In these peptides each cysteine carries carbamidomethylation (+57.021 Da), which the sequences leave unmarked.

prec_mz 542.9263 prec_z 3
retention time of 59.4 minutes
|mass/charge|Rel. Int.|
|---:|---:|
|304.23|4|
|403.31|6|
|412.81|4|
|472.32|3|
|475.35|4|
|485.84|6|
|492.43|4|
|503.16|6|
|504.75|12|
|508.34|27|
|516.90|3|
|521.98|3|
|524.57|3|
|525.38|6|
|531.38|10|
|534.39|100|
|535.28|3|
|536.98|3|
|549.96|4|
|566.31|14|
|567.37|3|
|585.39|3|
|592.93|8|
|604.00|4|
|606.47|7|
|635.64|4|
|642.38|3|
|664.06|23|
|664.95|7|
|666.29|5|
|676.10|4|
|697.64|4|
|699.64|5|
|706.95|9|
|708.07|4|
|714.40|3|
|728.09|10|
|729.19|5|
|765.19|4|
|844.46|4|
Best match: N[Deamidated]GGADIDRIEICHR
Confidence in the match: good, 90%
Alternative assignments: none found
Theoretical neutral mass: 1625.7580 Da
Matched intensity: 20%
Measured neutral mass: 1625.757 Da
Fragment annotation: 472.32 is y3 +CHR, 585.39 is y4 +I, 714.40 is y5 +E, 492.43 is y7++ +RI, 549.96 is y8++ +D, 606.47 is y9++ +I, 664.06 is y10++ +D, 728.09 is y12++ +GA, 504.75 is y13+++ +G

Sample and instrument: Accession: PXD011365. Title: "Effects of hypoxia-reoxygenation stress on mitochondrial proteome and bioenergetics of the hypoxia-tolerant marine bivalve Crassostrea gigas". The specimen is from Magallana gigas. Sample details: material: gill mitochondria; extract: phosphoprotein-enriched mitochondrial proteins. Protein cleavage by trypsin. The fragments were produced by CID. The fragment scans are low resolution (about ±0.5 m/z).